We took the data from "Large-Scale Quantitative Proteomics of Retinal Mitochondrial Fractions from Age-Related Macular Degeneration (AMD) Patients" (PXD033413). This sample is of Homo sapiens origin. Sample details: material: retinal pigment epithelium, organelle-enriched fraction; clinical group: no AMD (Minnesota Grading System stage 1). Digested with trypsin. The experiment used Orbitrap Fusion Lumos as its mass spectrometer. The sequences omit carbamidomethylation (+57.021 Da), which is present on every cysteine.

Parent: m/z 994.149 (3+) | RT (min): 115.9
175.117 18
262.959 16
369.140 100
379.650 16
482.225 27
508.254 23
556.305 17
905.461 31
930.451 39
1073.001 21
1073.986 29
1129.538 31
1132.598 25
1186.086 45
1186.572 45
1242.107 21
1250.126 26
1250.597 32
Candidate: (pyro)-QEQLQLINNQLREEDDKWQDDLAR (confidence 0.90)
Mods: cyclisation to pyroglutamate on the N-terminus | Elemental formula: C126H198N38O46 | Theoretical neutral mass: 2979.4322 Da | Matched intensity: 48% | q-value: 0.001 | Protein: LIM and calponin homology domains-containing protein 1 (LIMCH1, Q9UPQ0) | Location: 347-370 | Order not fixed by the main ion series: Q1-Q3, N8-A23
Matched peaks: 175.117 (y1+) | 1073.001 (y17++) | 1129.538 (y18++) | 1186.086 (y19++) | 1250.126 (y20++) | 369.140 (b3+) | 482.225 (b4+)